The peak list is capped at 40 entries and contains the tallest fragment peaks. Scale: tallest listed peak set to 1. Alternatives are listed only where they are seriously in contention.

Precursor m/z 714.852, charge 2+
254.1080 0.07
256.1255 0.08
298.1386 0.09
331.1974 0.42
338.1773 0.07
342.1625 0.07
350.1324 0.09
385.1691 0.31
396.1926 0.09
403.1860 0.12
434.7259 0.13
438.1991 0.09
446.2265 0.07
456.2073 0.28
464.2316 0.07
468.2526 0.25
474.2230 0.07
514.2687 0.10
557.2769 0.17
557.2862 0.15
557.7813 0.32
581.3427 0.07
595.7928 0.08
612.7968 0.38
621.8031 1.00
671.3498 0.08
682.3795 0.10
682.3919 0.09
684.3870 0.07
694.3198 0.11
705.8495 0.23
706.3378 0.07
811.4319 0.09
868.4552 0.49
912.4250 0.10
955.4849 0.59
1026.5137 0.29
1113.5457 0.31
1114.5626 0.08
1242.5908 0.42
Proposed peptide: SVESASGETLHSPK
Match probability: 0.99
PTMs: none
Formula: C59H97N17O24
Species: Mus musculus
Residues whose order the peaks leave open: S1-V2, S12-K14
Assigned peaks: 298.1386: b3-H2O; 331.1974: y3; 385.1691: b4-H2O; 403.1860: b4; 434.7259: y8²⁺; 446.2265: a5; 456.2073: b5-H2O; 468.2526: y4; 474.2230: b5; 557.2769: y11²⁺; 581.3427: y5; 612.7968: y12-H2O²⁺; 621.8031: y12²⁺; 682.3919: y6; 705.8495: parent-H2O²⁺; 706.3378: parent-NH3²⁺; 811.4319: y7; 868.4552: y8; 955.4849: y9; 1026.5137: y10; 1113.5457: y11; 1242.5908: y12

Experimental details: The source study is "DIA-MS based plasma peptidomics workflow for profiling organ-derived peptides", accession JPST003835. The sample was obtained from Mus musculus. Sample conditions: material: plasma; extract: endogenous peptide extract. No protease was used to prepare these peptides. Note that the instrument was timsTOF HT.